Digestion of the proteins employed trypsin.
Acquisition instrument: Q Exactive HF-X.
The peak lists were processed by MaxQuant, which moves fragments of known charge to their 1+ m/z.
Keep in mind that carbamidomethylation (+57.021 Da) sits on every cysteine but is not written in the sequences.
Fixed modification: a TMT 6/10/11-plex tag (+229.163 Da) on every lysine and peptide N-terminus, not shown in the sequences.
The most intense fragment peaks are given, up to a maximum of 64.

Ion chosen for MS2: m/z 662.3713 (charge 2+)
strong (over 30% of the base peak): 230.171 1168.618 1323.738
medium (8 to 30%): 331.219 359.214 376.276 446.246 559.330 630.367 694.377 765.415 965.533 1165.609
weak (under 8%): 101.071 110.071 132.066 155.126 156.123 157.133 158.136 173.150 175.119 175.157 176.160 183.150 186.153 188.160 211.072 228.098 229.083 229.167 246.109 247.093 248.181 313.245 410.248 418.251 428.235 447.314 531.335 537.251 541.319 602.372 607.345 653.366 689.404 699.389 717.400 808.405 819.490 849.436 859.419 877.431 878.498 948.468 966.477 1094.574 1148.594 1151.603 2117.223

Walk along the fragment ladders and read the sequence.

Charge 2+ and m/z 662.3713 put the neutral mass of the precursor at 1322.728 Da.

Stepping through the y ions from the C-terminus, beginning from water plus a proton (19.018):
y1 376.276: +357.258 = K(+229.16)
y2 447.314: +71.038 = A
y3 607.345: +160.031 = C(+57.02)
y4 694.377: +87.032 = S
y5 765.415: +71.038 = A
y6 878.498: +113.083 = L/I
y7 965.533: +87.035 = S
Taking the last y ion from MH+ leaves 358.20 = E with the terminal +229.16

b-ion ladder, read starting at the N-terminus, from a single proton (1.007):
b1 359.214: +358.207 = E with the terminal +229.16
b2 446.246: +87.032 = S
b3 559.330: +113.084 = L/I
b4 630.367: +71.037 = A
b5 717.400: +87.033 = S
b6 877.431: +160.031 = C(+57.02)
b7 948.468: +71.037 = A
The gap from the last b ion to the whole peptide (MH+, less water) is 357.26, which corresponds to K(+229.16)

ESLASCAK is the matched peptide, and its calculated mass is 1322.727 Da. Caveat: nothing in these steps tells L from I.

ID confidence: 99%
Ion assignments:
prec 1323.738
tag ion 230.171
b(1) 359.214
b(2) 446.246
y(1) 376.276
b(3) 559.330
y(4) 694.377
b(4) 630.367
y(5) 765.415
a(1) 331.219
y(7) 965.533
y(2) 447.314
y(3) 607.345
a(3) 531.335
b(5) 717.400
b(6) 877.431
a(2) 418.251
y(6) 878.498
prec-H2O++ 653.366
a(6) 849.436
b(7) 948.468
a(4) 602.372
b(3)-H2O 541.319
b(2)-H2O 428.235
a(5) 689.404
b(6)-H2O 859.419
b(5)-H2O 699.389